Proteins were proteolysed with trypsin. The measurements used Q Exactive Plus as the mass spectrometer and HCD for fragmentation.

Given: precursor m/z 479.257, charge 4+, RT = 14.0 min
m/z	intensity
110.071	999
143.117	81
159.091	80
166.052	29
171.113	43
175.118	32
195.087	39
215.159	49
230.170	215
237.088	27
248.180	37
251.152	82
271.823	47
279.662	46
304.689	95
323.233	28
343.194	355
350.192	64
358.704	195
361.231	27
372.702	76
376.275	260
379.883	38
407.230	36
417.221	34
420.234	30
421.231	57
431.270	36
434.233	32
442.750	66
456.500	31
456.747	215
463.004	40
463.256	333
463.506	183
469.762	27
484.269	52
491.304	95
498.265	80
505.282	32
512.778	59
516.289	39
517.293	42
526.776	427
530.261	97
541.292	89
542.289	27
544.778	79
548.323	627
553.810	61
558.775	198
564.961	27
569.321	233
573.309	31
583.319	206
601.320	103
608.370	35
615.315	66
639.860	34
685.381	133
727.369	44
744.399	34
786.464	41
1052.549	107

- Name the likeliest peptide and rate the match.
  [+229.1629]-RDGWPAM[+15.9949]GIHGDK[+229.1629]
Probability: 99%

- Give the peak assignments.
  m/z 376.275: y1
m/z 491.304: y2
m/z 548.323: y3
m/z 685.381: y4
m/z 343.194: y4^2
m/z 251.152: b2^2
m/z 279.662: b3^2
m/z 744.399: b4
m/z 372.702: b4^2
m/z 421.231: b5^2
m/z 456.747: b6^2
m/z 530.261: b7^2
m/z 558.775: b8^2
m/z 615.315: b9^2
m/z 484.269: b2-NH3
m/z 541.292: b3-NH3
m/z 727.369: b4-NH3
m/z 1052.549: b8-CH4SO
m/z 463.256: prec-CH4SO^4
m/z 143.117: int. GI-CO
m/z 171.113: int. GI
m/z 195.087: int. HG
m/z 110.071: immonium H
m/z 159.091: immonium W
m/z 230.170: tag ion
m/z 463.506: prec-CH4SO^4 M+1

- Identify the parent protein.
  Probable ATP-dependent RNA helicase DDX5 (DDX5, A0A3S5ZPN3), residues 359 to 371 (other genes whose proteins hold it: 1).

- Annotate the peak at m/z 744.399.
  It is b4 at m/z 744.399: the first 4 residues (RDGW), charge 1+.